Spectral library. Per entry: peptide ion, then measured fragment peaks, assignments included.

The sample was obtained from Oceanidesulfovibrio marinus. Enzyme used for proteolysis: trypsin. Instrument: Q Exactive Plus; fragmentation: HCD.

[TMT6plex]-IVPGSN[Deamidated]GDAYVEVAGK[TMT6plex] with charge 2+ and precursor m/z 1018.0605
add_peak(442.3218, 100) (b2) / add_peak(343.2535, 52) (b1) / add_peak(1593.7943, 31) (y14) / add_peak(230.1698, 25) (tag ion) /
add_peak(1237.6610, 21) (y10) / add_peak(798.4579, 20) (b6) / add_peak(504.3336, 15) (y3) / add_peak(433.2964, 15) (y2) /
add_peak(797.4001, 13) (y14^2+) / add_peak(315.2585, 13) (a1) / add_peak(414.3269, 10) (a2) / add_peak(1065.6135, 10) (y8) /
add_peak(603.4019, 10) (y4) / add_peak(732.4446, 8) (y5) / add_peak(376.2747, 8) (y1) / add_peak(970.5032, 7) (b8) /
add_peak(1692.8617, 5) (y15) / add_peak(1009.0552, 5) (p-18^2+) / add_peak(683.4291, 5) (b5) / add_peak(113.1702, 5) /
add_peak(113.1145, 5) / add_peak(831.5164, 4) (y6) / add_peak(846.9346, 4) (y15^2+) / add_peak(1352.6886, 4) (y11) /
add_peak(248.1799, 4) / add_peak(113.1196, 4) / add_peak(1877.9869, 4) / add_peak(113.1752, 4) /
add_peak(1880.9843, 4) / add_peak(701.4393, 3) / add_peak(342.2695, 3) / add_peak(176.1592, 3) /
add_peak(441.3194, 3) / add_peak(596.3975, 3) (b4) / add_peak(220.6508, 2) / add_peak(113.2258, 2) /
add_peak(1496.7374, 2) (y13) / add_peak(994.5726, 2) (y7) / add_peak(1204.6062, 2) (b10) / add_peak(1433.7196, 2) (b12 13C) /
add_peak(1432.7185, 2) (b12) / add_peak(954.4412, 2) / add_peak(220.6393, 2) / add_peak(113.2309, 2) /
add_peak(1531.7831, 2) (b13) / add_peak(655.4346, 2) (a5) / add_peak(961.5053, 2) / add_peak(1306.6793, 2) /
add_peak(529.1887, 2) (internal-PGSN[Deamidated]GD) / add_peak(1090.4698, 2) / add_peak(173.1493, 2) / add_peak(254.5064, 2) /
add_peak(1876.9954, 1) / add_peak(357.1390, 1) (internal-PGSN[Deamidated]) / add_peak(1602.8141, 1) (b14) / add_peak(254.6317, 1) /
add_peak(1575.7906, 1) (y14-18) / add_peak(1041.5420, 1) (b9) / add_peak(254.6483, 1) / add_peak(788.3960, 1) (y14-18^2+) /
add_peak(940.5026, 1) / add_peak(1303.6700, 1) (b11) / add_peak(301.6666, 1) / add_peak(1439.7188, 1) (y12)
Est. probability: 0.99

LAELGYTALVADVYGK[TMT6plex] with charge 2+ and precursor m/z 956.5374
add_peak(881.4921, 100) (y6) / add_peak(980.5608, 66) (y7) / add_peak(596.3598, 64) (y3) / add_peak(433.2966, 59) (y2) /
add_peak(314.1703, 51) (b3) / add_peak(843.4744, 46) / add_peak(810.4554, 44) (y5) / add_peak(695.4285, 43) (y4) /
add_peak(1093.6448, 36) (y8) / add_peak(185.1283, 35) (b2) / add_peak(1265.7291, 31) (y10) / add_peak(1164.6820, 27) (y9) /
add_peak(376.2752, 27) (y1) / add_peak(230.1700, 27) (tag ion) / add_peak(506.2601, 15) / add_peak(786.4449, 15) /
add_peak(136.0755, 14) (Y immonium) / add_peak(248.1803, 13) / add_peak(1485.8160, 13) (y12) / add_peak(819.4231, 12) (b8) /
add_peak(157.1333, 12) (a2) / add_peak(801.4132, 11) (b8-18) / add_peak(619.3450, 10) (a6) / add_peak(201.0868, 10) (internal-AE) /
add_peak(371.1922, 10) (internal-AELG) / add_peak(899.5240, 8) / add_peak(334.1753, 8) (internal-LGY) / add_peak(730.3747, 8) (b7-18) /
add_peak(417.2117, 8) / add_peak(534.2554, 8) / add_peak(617.2922, 8) / add_peak(673.3712, 8) /
add_peak(602.3286, 7) / add_peak(1428.7954, 7) (y11) / add_peak(928.5676, 7) / add_peak(427.2539, 7) (b4) /
add_peak(456.2807, 7) (a5) / add_peak(484.2769, 7) (b5) / add_peak(638.3478, 7) / add_peak(488.2500, 7) /
add_peak(286.1757, 7) (a3) / add_peak(706.3381, 6) / add_peak(748.3873, 6) (b7) / add_peak(601.3341, 6) /
add_peak(393.1765, 6) (internal-GYTA) / add_peak(159.0914, 6) / add_peak(175.1188, 6) / add_peak(432.2130, 6) /
add_peak(688.3292, 6) / add_peak(647.3398, 5) (b6) / add_peak(635.3029, 5) / add_peak(243.1335, 5) (internal-EL) /
add_peak(110.0715, 5) / add_peak(399.2592, 5) (a4) / add_peak(445.2079, 5) / add_peak(914.4972, 5) (b9-18) /
add_peak(197.1281, 5) / add_peak(473.3270, 5) / add_peak(932.5084, 5) (b9) / add_peak(747.3901, 4) /
add_peak(322.1395, 4) (internal-GYT) / add_peak(304.1286, 4) (internal-GYT-18) / add_peak(478.2650, 4) / add_peak(439.2557, 4)
Est. probability: 0.99

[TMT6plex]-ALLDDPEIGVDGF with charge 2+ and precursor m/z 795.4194
add_peak(757.4293, 100) (b5) / add_peak(983.5248, 83) (b7) / add_peak(166.0862, 36) (y1) / add_peak(227.1026, 27) (internal-PE) /
add_peak(642.4023, 25) (b4) / add_peak(120.0810, 25) (F immonium) / add_peak(376.2753, 23) / add_peak(157.0971, 20) (internal-GV) /
add_peak(230.1701, 19) (tag ion) / add_peak(223.1077, 19) (y2) / add_peak(338.1341, 18) (y3) / add_peak(693.8885, 18) /
add_peak(427.7444, 18) / add_peak(1153.6306, 17) (b9) / add_peak(272.1239, 16) (internal-GVD) / add_peak(320.1239, 14) (y3-18) /
add_peak(1096.6094, 14) (b8) / add_peak(648.3917, 13) / add_peak(414.2908, 12) (b2) / add_peak(489.3596, 12) /
add_peak(385.2079, 11) (internal-IGVD) / add_peak(527.3755, 11) (b3) / add_peak(893.4774, 11) / add_peak(274.1182, 10) /
add_peak(955.5297, 10) (a7) / add_peak(329.1452, 9) (internal-GVDG) / add_peak(301.2069, 8) (b1) / add_peak(476.2139, 8) (y5-18) /
add_peak(1115.6329, 8) / add_peak(767.4659, 8) / add_peak(492.2663, 8) / add_peak(173.0558, 8) (internal-DG) /
add_peak(829.4467, 8) / add_peak(171.1126, 7) (internal-IG) / add_peak(136.0756, 7) / add_peak(199.1079, 7) (internal-PE-28) /
add_peak(602.4438, 6) / add_peak(342.1289, 6) (internal-DPE) / add_peak(294.1811, 6) / add_peak(682.3454, 6) /
add_peak(579.8329, 5) / add_peak(215.1027, 5) (internal-VD) / add_peak(607.3077, 5) (y6) / add_peak(433.2975, 5) /
add_peak(159.0916, 5) / add_peak(1068.6172, 5) (a8) / add_peak(460.2244, 5) / add_peak(474.7650, 5) /
add_peak(494.2247, 5) (y5) / add_peak(220.5435, 5) / add_peak(950.0179, 4) / add_peak(965.5161, 4) (b7-18) /
add_peak(177.1023, 4) / add_peak(504.3342, 4) / add_peak(636.3758, 4) / add_peak(801.5417, 4) /
add_peak(577.3174, 4) / add_peak(248.1807, 4) / add_peak(964.5863, 4) / add_peak(730.5029, 4) /
add_peak(854.4819, 4) (b6) / add_peak(397.2082, 4) (internal-PEIG) / add_peak(483.2612, 4) / add_peak(475.3442, 4)
Est. probability: 0.99

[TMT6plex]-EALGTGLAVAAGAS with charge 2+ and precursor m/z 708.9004
add_peak(471.7760, 100) / add_peak(436.2573, 83) / add_peak(942.5450, 60) (b8) / add_peak(758.4236, 47) (b6) /
add_peak(521.3103, 38) / add_peak(871.5081, 24) (b7) / add_peak(230.1699, 23) (tag ion) / add_peak(200.1027, 21) (internal-AAG) /
add_peak(734.4275, 20) / add_peak(370.7099, 17) / add_peak(379.7153, 16) / add_peak(556.8286, 15) /
add_peak(216.0976, 14) (y3-18) / add_peak(376.2749, 14) / add_peak(635.3602, 13) / add_peak(1190.6243, 12) /
add_peak(1041.6128, 12) (b9) / add_peak(171.1126, 11) / add_peak(663.3869, 10) / add_peak(242.1496, 10) (internal-ALG) /
add_peak(543.3327, 10) (b3) / add_peak(343.2535, 9) / add_peak(271.1396, 9) (internal-AAGA) / add_peak(976.5292, 9) /
add_peak(1260.7435, 9) / add_peak(656.4175, 9) / add_peak(488.7683, 8) / add_peak(248.1805, 8) /
add_peak(287.1345, 7) (y4-18) / add_peak(447.3120, 7) / add_peak(159.0762, 7) (y2-18) / add_peak(177.0868, 7) (y2) /
add_peak(1075.6127, 6) / add_peak(186.0871, 6) / add_peak(1259.7419, 6) / add_peak(462.7701, 6) /
add_peak(585.3812, 6) / add_peak(442.3220, 6) / add_peak(755.4864, 6) / add_peak(143.1178, 6) /
add_peak(243.1444, 6) / add_peak(701.4036, 6) (b5) / add_peak(833.4945, 5) / add_peak(1112.6516, 5) (b10) /
add_peak(919.5081, 5) / add_peak(153.1021, 5) / add_peak(155.0814, 5) / add_peak(305.1450, 5) (y4) /
add_peak(143.0813, 5) / add_peak(359.2118, 5) (b1) / add_peak(358.1715, 5) (y5-18) / add_peak(762.4543, 5) /
add_peak(645.3762, 5) / add_peak(136.0756, 4) / add_peak(427.2523, 4) / add_peak(946.5756, 4) /
add_peak(175.1187, 4) / add_peak(586.8096, 4) / add_peak(791.4508, 4) / add_peak(600.3546, 4) (b4) /
add_peak(376.1826, 4) (y5) / add_peak(185.0920, 4) / add_peak(101.0713, 4) / add_peak(110.0715, 4)
Est. probability: 0.99